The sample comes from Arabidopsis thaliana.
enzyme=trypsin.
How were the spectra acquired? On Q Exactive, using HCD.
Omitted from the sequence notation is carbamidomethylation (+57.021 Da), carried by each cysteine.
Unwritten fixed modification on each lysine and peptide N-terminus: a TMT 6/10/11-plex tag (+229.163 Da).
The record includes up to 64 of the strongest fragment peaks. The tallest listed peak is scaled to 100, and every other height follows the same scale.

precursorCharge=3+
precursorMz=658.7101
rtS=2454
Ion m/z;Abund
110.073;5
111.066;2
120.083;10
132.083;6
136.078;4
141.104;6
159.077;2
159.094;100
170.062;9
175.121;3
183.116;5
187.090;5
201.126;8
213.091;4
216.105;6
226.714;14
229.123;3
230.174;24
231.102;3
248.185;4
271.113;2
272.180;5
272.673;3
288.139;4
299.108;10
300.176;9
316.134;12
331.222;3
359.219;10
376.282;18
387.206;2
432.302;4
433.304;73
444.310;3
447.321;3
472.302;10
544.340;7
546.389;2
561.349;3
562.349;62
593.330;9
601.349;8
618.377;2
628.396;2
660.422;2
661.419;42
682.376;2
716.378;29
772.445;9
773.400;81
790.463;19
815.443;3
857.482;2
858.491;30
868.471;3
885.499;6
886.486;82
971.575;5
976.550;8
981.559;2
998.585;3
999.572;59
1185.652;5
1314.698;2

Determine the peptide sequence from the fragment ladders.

The precursor, m/z 658.7101 with charge state 3+, has neutral mass 1973.108 Da.

y ladder, read from the C-terminal end, beginning with water plus a proton (19.018):
y1 376.282: +357.264 = K(+229.16)
y2 433.304: +57.022 = G
y3 562.349: +129.045 = E
y4 661.419: +99.070 = V
y5 790.463: +129.044 = E
y6 976.550: +186.087 = W
Remainder from the last y ion to MH+: 997.57 = a stretch of undetermined residues

b ladder, starting at 1.007 for a proton, read from the N-terminus:
b1 359.219: +358.212 = E with the terminal +229.16
b2 472.302: +113.083 = L/I
b3 601.349: +129.047 = E
b(n) 885.499: +284.150 = a gap that fits Q + R (order open)
b(n) 998.585: +113.086 = L/I

So far the sequence reads ELE<gap 284.150>LWEVEGK, with masses in place of the unread parts. Leu and Ile weigh the same, so both are written L.

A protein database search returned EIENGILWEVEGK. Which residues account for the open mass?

NGI accounts for the 284.150 gap (calc. 284.148).
The whole peptide comes to 1973.088 Da, against 1973.108 measured.

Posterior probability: 99%
Ion assignments: 159.094 immonium W, 433.304 y(2), 562.349 y(3), 661.419 y(4), 230.174 whole tag, 790.463 y(5), 376.282 y(1), 316.134 internal-WE, 359.219 b(1), 472.302 b(2), 300.176 internal-LW, 772.445 y(5)-H2O, 601.349 b(3), 976.550 y(6), 201.126 internal-EV-CO, 544.340 y(3)-H2O, 885.499 b(6), 272.180 internal-LW-CO, 288.139 internal-WE-CO, 229.123 internal-EV, 331.222 a(1), 868.471 b(6)-NH3, 444.310 a(2), 998.585 b(7), 272.673 y(3)-H2O 2+, 981.559 b(7)-NH3